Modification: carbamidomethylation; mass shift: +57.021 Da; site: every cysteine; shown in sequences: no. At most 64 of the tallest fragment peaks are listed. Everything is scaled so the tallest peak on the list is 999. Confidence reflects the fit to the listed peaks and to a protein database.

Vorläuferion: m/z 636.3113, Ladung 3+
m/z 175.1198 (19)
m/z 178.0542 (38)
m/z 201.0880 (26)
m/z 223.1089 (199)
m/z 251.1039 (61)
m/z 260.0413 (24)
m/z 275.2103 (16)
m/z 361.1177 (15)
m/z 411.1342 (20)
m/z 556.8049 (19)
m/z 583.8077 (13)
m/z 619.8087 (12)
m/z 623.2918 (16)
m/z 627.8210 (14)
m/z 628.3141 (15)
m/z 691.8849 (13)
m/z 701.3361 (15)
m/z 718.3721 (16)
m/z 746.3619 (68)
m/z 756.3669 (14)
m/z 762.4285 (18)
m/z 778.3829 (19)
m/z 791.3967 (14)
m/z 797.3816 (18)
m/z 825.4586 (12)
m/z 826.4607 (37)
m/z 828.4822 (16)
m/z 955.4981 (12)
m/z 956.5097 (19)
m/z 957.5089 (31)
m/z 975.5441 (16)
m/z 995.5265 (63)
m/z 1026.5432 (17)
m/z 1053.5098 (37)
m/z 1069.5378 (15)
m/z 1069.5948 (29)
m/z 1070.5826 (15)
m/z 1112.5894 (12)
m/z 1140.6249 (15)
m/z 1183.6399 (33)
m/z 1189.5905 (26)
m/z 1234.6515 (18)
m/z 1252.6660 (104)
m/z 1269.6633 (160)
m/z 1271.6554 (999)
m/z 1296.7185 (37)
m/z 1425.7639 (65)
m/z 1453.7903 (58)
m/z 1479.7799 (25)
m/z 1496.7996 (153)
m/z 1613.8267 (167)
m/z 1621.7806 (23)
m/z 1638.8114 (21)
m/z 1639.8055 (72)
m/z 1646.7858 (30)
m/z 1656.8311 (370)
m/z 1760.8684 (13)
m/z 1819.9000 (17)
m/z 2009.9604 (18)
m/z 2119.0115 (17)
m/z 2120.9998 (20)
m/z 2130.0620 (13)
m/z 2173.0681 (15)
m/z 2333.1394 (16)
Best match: SYCAEIAHNVSSK(+43.01)NRK [more likely than not, 70%]
Neutral mass: 1905.912 Da
Labelled peaks: 223.1089 a2+; 251.1039 b2+; 361.1177 internal-CAE; 411.1342 b3+; 556.8049 y9++; 583.8077 y10-NH3++; 762.4285 y6+; 975.5441 y8+; 1112.5894 y9+; 1183.6399 y10+; 1296.7185 y11+; 1425.7639 y12+; 1479.7799 y13-NH3+; 1496.7996 y13+; 1638.8114 y14-H2O+; 1639.8055 y14-NH3+; 1656.8311 y14+; 1819.9000 y15+

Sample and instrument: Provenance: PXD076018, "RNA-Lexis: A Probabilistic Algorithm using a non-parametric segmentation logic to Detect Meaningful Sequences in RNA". The biological material was derived from Homo sapiens. Protease for the digest: trypsin. The spectra were recorded on Orbitrap Exploris 480. Note that fragments of known charge are reported as if singly charged.